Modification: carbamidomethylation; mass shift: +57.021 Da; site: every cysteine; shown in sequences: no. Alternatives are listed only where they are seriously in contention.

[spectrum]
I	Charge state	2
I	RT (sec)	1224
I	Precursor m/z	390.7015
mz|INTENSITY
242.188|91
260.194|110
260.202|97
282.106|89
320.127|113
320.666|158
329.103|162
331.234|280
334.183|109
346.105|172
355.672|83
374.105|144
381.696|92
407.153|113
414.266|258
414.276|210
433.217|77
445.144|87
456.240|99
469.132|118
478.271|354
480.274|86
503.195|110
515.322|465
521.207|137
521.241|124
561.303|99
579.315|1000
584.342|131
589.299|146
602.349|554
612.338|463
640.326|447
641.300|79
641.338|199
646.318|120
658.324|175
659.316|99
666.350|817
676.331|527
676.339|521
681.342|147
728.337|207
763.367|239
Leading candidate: NSTM(ox)AIK
How sure: 0.99
Lower-ranked matches: none close
Modified residues: oxidation on M4 | Molecular formula: C31H57N9O12S | Mass error: +4.7 ppm | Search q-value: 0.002 | Protein: Baseplate protein J-like barrel domain-containing protein (A0A6M4B7M4) | Order not fixed by the main ion series: I6-K7
Explained peaks: 260.194 y(2) | 331.234 y(3) | 478.271 y(4) | 579.315 y(5) | 666.350 y(6) | 521.207 b(5) | 242.188 y(2)-H2O | 515.322 y(5)-CH4SO | 561.303 y(5)-H2O | 602.349 y(6)-CH4SO | 503.195 b(5)-H2O | 381.696 prec-H2O++ | 320.127 internal TM(ox)A

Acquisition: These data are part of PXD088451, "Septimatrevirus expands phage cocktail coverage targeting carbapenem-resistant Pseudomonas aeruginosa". The peptides result from digestion with trypsin. The instrument used was timsTOF HT.